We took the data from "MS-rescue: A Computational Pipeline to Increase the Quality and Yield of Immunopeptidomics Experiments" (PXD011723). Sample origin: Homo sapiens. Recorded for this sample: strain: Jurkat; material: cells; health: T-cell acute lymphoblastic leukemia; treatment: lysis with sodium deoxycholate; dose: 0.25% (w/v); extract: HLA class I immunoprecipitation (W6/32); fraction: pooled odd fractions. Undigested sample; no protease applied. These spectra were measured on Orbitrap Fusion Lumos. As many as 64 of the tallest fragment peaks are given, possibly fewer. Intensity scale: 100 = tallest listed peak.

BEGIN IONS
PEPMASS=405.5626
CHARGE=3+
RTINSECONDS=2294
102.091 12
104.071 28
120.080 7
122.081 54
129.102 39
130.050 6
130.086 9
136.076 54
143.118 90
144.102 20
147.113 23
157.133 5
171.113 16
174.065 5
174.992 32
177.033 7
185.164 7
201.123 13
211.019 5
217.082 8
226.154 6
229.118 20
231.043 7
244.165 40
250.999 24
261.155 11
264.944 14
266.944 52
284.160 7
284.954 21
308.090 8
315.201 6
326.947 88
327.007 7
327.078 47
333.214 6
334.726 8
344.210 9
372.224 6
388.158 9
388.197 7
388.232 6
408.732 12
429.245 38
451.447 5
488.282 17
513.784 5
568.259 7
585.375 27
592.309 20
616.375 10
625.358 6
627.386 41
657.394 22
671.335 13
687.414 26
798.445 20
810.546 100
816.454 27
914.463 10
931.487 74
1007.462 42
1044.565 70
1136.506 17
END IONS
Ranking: {"AVLDEAKNINK": "99%"}
Theoretical neutral mass: 1213.6667 Da | Share of listed intensity explained: 32% | Precursor neutral mass: 1213.666 Da | Stretches of unproven order: A1-V2, N8-I9
Matched peaks:
* 147.113 = y1+
* 261.155 = y2+
* 488.282 = y4+
* 616.375 = y5+
* 687.414 = y6+
* 344.210 = y6++
* 816.454 = y7+
* 408.732 = y7++
* 931.487 = y8+
* 1044.565 = y9+
* 171.113 = b2+
* 129.102 = y1-H2O+
* 130.086 = y1-NH3+
* 798.445 = y7-H2O+
* 914.463 = y8-NH3+
* 513.784 = y9-H2O++
* 143.118 = a2+